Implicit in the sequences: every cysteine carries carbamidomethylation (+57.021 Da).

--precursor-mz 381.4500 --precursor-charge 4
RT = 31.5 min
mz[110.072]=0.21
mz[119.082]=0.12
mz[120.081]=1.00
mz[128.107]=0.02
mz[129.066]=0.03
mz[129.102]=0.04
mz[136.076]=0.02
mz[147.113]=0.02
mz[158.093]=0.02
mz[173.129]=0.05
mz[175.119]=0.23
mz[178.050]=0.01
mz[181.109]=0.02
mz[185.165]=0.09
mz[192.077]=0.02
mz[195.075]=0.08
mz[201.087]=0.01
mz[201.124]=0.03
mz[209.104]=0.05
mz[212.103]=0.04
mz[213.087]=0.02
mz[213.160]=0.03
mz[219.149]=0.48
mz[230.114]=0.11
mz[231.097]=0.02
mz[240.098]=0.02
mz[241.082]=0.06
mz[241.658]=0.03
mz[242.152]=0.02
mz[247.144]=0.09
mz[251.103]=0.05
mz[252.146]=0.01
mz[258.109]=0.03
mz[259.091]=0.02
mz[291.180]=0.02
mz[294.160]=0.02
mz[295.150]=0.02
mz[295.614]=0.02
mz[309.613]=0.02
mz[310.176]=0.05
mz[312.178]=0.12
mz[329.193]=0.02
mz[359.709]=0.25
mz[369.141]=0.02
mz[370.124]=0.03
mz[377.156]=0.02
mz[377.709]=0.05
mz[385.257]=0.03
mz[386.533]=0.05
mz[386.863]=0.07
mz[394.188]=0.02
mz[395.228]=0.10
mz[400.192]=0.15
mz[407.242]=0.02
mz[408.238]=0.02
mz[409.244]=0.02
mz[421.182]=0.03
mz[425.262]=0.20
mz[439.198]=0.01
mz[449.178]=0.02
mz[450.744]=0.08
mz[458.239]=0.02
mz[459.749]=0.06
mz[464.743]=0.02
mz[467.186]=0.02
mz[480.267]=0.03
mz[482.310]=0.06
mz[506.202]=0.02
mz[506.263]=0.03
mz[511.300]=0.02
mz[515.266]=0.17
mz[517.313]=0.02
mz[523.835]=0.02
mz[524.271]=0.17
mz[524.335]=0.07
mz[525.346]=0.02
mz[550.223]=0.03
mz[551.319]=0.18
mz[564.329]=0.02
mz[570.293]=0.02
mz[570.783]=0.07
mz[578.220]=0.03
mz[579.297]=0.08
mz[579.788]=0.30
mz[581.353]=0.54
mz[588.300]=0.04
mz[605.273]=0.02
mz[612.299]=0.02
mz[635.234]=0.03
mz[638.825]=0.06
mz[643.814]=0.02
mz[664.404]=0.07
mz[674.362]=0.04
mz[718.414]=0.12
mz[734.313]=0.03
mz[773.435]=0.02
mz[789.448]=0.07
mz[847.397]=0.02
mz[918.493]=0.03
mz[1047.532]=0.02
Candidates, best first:
1) FVTQEEAHGVLHR | 0.99
Modifications: none; Calculated monoisotopic mass: 1521.7688 Da; Mass error: +1.4 ppm; Backbone bonds with an ion: 11 of 12; Source protein: Coagulation factor VII (F7, P08709); Protein positions: 45-57; Observed mass: 1521.771 Da; Order taken from the database: F1-V2
Fragment ions: 175.119 -> y1; 312.178 -> y2; 425.262 -> y3; 524.335 -> y4; 581.353 -> y5; 291.180 -> y5 2+; 718.414 -> y6; 359.709 -> y6 2+; 789.448 -> y7; 395.228 -> y7 2+; 918.493 -> y8; 459.749 -> y8 2+; 1047.532 -> y9; 524.271 -> y9 2+; 588.300 -> y10 2+; 638.825 -> y11 2+; 247.144 -> b2; 158.093 -> y1-NH3; 295.150 -> y2-NH3; 408.238 -> y3-NH3; 564.329 -> y5-NH3; 450.744 -> y8-H2O 2+; 515.266 -> y9-H2O 2+; 579.297 -> y10-H2O 2+; 579.788 -> y10-NH3 2+; 458.239 -> b4-H2O; 219.149 -> a2; 173.129 -> int. VT-CO; 181.109 -> int. AH-CO; 185.165 -> int. VL-CO; 201.087 -> int. EA; 201.124 -> int. VT; 209.104 -> int. AH; 212.103 -> int. TQ-H2O; 213.160 -> int. VL; 230.114 -> int. TQ; 231.097 -> int. EE-CO; 240.098 -> int. QE-H2O; 241.082 -> int. EE-H2O; 258.109 -> int. QE; 259.091 -> int. EE; 407.242 -> int. HGVL; 467.186 -> int. EEAH; 110.072 -> H immonium; 120.081 -> F immonium

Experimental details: The analysed material came from Homo sapiens. Spectra were acquired by HCD fragmentation.